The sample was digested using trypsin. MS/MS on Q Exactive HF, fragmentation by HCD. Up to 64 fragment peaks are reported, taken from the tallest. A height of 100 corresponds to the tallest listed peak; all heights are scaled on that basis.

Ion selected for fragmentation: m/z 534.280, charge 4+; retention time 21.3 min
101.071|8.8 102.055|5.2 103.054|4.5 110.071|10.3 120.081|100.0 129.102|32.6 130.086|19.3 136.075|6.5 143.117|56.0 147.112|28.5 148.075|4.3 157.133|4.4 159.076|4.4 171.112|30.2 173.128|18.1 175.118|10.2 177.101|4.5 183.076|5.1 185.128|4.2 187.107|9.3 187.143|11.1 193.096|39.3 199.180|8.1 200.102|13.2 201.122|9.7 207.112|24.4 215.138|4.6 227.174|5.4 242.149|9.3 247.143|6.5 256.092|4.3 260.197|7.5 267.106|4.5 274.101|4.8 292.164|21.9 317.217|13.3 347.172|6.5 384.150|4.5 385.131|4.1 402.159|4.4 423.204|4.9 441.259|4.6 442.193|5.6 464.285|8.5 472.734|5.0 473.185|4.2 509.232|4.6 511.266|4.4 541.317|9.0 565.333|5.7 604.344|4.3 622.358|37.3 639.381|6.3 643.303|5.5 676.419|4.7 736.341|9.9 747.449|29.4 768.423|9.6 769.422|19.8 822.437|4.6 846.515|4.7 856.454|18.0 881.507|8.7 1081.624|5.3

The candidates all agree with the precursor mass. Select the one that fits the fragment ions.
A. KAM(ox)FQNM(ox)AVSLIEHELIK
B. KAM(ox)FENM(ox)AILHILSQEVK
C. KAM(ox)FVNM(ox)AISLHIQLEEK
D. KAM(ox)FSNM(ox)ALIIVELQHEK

Candidate A: KAM(ox)FQNM(ox)AVSLIEHELIK. Match counts for b and y ions: 12 for A, 2 for B, 2 for C and 3 for D.

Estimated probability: 0.99
Ion assignments: 101.071 imm Q | 102.055 imm E | 110.071 imm H | 120.081 imm F | 129.102 y1-H2O | 130.086 y1-NH3 | 147.112 y1 | 187.143 y3²⁺ | 260.197 y2 | 347.172 b3 | 441.259 y7²⁺ | 442.193 b7²⁺ | 509.232 int(IEHE) | 541.317 y9²⁺ | 622.358 y5-NH3 | 639.381 y5 | 736.341 b6 | 768.423 y6 | 881.507 y7 | 1081.624 y9